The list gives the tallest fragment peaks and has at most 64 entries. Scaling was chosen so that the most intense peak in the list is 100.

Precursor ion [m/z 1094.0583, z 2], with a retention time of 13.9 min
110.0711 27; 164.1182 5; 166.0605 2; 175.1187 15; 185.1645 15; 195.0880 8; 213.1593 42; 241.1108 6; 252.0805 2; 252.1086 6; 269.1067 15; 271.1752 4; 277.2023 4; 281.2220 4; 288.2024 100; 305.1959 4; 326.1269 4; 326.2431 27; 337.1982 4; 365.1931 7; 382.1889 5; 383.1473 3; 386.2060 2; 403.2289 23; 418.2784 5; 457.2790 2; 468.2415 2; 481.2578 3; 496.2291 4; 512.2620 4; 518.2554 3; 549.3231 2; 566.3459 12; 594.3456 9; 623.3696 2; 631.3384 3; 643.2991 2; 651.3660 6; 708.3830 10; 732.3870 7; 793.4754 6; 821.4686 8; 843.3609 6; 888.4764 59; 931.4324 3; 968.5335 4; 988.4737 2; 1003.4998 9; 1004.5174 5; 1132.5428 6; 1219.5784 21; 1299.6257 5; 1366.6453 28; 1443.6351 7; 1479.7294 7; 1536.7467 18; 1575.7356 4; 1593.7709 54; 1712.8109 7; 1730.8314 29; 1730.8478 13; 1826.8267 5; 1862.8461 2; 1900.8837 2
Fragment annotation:
288.2024,y2
888.4764,y8
1593.7709,y15
213.1593,b2
1730.8314,y16
1366.6453,y12
110.0711,immonium H
326.2431,b3
403.2289,y3
1219.5784,y11
1536.7467,y14
175.1187,y1
269.1067,internal-MH
185.1645,a2
566.3459,a5
708.3830,b7
594.3456,b5
1003.4998,y9
821.4686,b8
195.0880,internal-HG
365.1931,internal-HGGL
732.3870,y6
1479.7294,y13
1712.8109,y16-H2O
1132.5428,y10
793.4754,a8
241.1108,internal-MH-CO
651.3660,b6
252.1086,internal-HGG
382.1889,internal-IMH
1299.6257,b12
271.1752,y2-NH3
968.5335,b9
326.1269,internal-MHG
518.2554,y4
931.4324,y17^2+
631.3384,y5
383.1473,internal-MHGG
386.2060,y3-NH3
457.2790,b4
623.3696,a6
Best candidate: VLIMHGGLFSEDGVTLDDIR
Certainty: 99%
Formula: C96H155N25O31S
Theoretical neutral mass: 2186.1042 Da
Precursor mass error: -1.0 ppm
Matched intensity: 87%
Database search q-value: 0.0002
Measured neutral mass: 2186.102 Da
Stretches of unproven order: V1-L2, G13-V14

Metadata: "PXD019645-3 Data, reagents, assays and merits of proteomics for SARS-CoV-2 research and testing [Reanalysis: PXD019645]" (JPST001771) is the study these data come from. Experimental condition: material: cells. Digestion was done with trypsin. The experiment used Orbitrap Fusion Lumos as its mass spectrometer.